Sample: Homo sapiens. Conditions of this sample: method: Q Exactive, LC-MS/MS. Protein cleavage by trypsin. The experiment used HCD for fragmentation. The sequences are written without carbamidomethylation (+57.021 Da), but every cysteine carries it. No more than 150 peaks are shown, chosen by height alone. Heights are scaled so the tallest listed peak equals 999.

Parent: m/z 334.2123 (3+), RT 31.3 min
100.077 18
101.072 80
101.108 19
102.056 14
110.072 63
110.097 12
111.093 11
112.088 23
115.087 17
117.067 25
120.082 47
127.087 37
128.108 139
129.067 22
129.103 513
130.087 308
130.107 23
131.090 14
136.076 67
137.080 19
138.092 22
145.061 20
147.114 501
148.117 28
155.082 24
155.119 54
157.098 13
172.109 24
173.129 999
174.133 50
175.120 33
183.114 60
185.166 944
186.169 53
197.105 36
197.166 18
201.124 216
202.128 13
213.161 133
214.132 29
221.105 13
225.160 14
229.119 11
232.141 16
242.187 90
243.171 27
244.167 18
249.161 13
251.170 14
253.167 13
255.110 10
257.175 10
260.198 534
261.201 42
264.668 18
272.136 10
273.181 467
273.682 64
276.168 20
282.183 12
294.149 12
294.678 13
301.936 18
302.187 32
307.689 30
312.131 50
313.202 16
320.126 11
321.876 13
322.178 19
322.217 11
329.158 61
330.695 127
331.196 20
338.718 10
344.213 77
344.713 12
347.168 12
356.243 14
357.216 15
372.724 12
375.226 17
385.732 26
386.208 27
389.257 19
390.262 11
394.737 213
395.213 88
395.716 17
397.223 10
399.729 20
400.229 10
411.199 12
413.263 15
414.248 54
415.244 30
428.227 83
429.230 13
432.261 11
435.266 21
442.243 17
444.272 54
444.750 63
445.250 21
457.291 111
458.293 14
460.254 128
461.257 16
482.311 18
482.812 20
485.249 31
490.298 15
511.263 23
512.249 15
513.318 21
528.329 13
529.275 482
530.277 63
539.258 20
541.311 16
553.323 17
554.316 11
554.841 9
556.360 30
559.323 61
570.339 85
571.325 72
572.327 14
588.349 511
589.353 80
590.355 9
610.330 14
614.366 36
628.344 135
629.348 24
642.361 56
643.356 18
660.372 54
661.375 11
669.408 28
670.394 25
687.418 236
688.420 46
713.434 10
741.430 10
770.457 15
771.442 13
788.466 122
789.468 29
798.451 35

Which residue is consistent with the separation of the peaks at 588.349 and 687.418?
The observed gap, 99.069, agrees with the residue mass of valine (V), 99.068.

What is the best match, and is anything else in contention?
LVTVGRDLK - very high

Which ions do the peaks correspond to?
y1 (147.114), y2 (260.198), y3 (375.226), y5 (588.349), y5++ (294.678), y6 (687.418), y6++ (344.213), y7 (788.466), y7++ (394.737), y8++ (444.272), b2 (213.161), b7 (741.430), y1-H2O (129.103), y1-NH3 (130.087), y2-H2O (242.187), y2-NH3 (243.171), y3-H2O (357.216), y4-H2O (513.318), y5-H2O (570.339), y5-NH3 (571.325), y6-H2O (669.408), y6-NH3 (670.394), y7-H2O (770.457), y7-NH3 (771.442), y7-H2O++ (385.732), y8-H2O++ (435.266), a2 (185.166), a7 (713.434), VG internal (157.098), VT-CO internal (173.129), VT-H2O internal (183.114), VT internal (201.124), GR internal (214.132), DL internal (229.119), RD internal (272.136), VGR internal (313.202), GRD internal (329.158), TVGR internal (414.248), VGRD internal (428.227), GRDL internal (442.243), Imm-K (101.108), Imm-R-NH3 (112.088), y1-H2O M+1 (130.107), y1-NH3 M+1 (131.090), y1 M+1 (148.117), VT-CO internal M+1 (174.133), a2 M+1 (186.169), VT internal M+1 (202.128), y2 M+1 (261.201), y6++ M+1 (344.713), VGRD internal M+1 (429.230), y5-NH3 M+1 (572.327), y5 M+1 (589.353), y5 M+2 (590.355), y6 M+1 (688.420), y7 M+1 (789.468)

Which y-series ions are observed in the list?
y1, y2, y3, y5, y6, y7 and y8.

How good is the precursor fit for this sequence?
The calculated value is m/z 334.2098, and the resulting error is +7.4 ppm.

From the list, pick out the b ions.
b2 and b7.

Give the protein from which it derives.
Guanine nucleotide-exchange factor SEC12 (PREB, Q9HCU5), residues 210 to 218.